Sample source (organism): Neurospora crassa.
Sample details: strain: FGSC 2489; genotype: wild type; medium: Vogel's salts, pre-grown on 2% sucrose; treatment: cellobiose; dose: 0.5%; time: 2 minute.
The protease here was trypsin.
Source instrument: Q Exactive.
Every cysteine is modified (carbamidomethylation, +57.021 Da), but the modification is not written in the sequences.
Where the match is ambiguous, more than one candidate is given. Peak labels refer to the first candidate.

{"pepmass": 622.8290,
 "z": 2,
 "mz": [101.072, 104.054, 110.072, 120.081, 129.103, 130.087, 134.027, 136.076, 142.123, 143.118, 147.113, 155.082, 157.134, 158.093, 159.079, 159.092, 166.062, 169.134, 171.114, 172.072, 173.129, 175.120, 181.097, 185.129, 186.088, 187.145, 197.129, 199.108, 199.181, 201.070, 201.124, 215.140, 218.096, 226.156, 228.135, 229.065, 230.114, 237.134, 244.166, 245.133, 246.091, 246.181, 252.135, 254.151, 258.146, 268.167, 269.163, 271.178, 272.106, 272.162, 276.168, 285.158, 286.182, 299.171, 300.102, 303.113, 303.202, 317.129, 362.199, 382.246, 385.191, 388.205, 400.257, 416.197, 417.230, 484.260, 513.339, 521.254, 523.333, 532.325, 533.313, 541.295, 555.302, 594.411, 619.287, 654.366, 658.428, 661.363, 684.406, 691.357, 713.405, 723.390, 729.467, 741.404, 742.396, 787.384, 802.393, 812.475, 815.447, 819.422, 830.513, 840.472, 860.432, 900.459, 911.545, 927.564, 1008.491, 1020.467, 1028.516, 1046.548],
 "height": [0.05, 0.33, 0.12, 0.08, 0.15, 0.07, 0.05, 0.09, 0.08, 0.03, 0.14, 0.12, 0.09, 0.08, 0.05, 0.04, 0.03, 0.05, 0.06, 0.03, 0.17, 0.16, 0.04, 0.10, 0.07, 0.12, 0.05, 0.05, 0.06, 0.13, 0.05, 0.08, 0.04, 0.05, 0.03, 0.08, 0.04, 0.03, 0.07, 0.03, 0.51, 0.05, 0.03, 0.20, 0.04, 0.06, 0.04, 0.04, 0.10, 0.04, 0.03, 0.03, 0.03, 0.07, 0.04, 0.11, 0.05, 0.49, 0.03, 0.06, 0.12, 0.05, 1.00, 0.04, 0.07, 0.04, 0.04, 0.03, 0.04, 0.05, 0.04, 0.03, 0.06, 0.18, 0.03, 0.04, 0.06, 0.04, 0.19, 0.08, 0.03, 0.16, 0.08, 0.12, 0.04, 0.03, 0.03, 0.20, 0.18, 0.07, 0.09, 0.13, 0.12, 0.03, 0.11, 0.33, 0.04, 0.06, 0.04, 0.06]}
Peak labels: y1 (147.113) | y2 (246.181) | y3 (303.202) | y4 (400.257) | y5 (513.339) | y7 (684.406) | y8 (815.447) | b2 (246.091) | b3 (317.129) | y1-H2O (129.103) | y1-NH3 (130.087) | y4-H2O (382.246) | b2-NH3 (229.065) | b3-NH3 (300.102) | a2 (218.096) | internal PGV (254.151) | internal IPG (268.167) | internal GNI (285.158) | internal NAL (299.171) | internal MGN (303.113) | internal LMGN (416.197) | immonium M (104.054)
ID: MNALMGNIPGVK
Est. probability: 99%
Alternatives: none
PTMs: none
Chemical formula: C53H93N15O15S2
Theoretical neutral mass: 1243.6417 Da
Error: +1.4 ppm
Explained intensity: 42%
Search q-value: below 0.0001
From protein: Small ribosomal subunit protein uS14m (mrp2, Q7SF85)
Order not shown by the fragments: M1-N2, G6-N7